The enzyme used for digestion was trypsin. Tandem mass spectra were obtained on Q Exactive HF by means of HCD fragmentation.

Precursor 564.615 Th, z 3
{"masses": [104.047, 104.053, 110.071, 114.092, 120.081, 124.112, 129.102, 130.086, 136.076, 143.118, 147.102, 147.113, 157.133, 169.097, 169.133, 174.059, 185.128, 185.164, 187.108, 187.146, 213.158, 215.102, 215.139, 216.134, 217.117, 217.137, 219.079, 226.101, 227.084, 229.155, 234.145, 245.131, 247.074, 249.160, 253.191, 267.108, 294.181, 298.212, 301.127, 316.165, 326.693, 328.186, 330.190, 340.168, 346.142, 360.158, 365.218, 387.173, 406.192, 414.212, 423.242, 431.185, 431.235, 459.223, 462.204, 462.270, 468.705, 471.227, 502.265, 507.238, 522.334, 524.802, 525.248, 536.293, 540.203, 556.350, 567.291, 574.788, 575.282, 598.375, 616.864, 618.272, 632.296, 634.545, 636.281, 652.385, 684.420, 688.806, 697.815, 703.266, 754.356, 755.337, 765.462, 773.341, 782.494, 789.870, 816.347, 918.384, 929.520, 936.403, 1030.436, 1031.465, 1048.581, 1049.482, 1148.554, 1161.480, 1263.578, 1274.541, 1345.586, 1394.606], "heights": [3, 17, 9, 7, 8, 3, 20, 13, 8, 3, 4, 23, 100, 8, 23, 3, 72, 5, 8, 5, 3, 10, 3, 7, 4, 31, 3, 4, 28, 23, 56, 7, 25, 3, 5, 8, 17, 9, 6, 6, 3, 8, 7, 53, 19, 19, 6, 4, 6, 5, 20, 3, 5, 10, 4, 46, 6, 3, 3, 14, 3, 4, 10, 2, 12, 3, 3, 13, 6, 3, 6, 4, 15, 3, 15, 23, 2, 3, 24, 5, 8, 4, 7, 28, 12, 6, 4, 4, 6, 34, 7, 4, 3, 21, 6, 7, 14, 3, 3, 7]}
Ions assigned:
mz,ion
147.113,y1 +K
234.145,y2 +S
406.192,y4 +GD
507.238,y5 +T
636.281,y6 +E
773.341,y7 +H
387.173,y7++
936.403,y8 +Y
468.705,y8++
1049.482,y9 +L
525.248,y9++
1148.554,y10 +V
574.788,y10++
1263.578,y11 +D
632.296,y11++
697.815,y12++ +M
754.356,y13++ +I
789.870,y14++ +A
185.128,b2 +LA
298.212,b3 +I
129.102,y1-H2O
130.086,y1-NH3
216.134,y2-H2O
217.117,y2-NH3
618.272,y6-H2O
755.337,y7-H2O
918.384,y8-H2O
688.806,y12-H2O++
157.133,a2
185.164,internal-VL-CO
187.108,internal-DV-CO
213.158,internal-VL
215.102,internal-DV
217.137,internal-IM-CO
219.079,internal-MD-CO
245.131,internal-IM
247.074,internal-MD
267.108,internal-HE
301.127,internal-YH
328.186,internal-DVL
346.142,internal-MDV
360.158,internal-IMD
414.212,internal-LYH
459.223,internal-IMDV
104.053,immonium M
110.071,immonium H
136.076,immonium Y
Candidate peptides:
  LAIMDVLYHETGDSK	secure, 99%
Modifications: none
Molecular formula: C74H118N18O25S
Bonds covered: 13 of 14
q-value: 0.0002
Cleavage: one end was not made by the enzyme
Order not fixed by the main ion series: G12-D13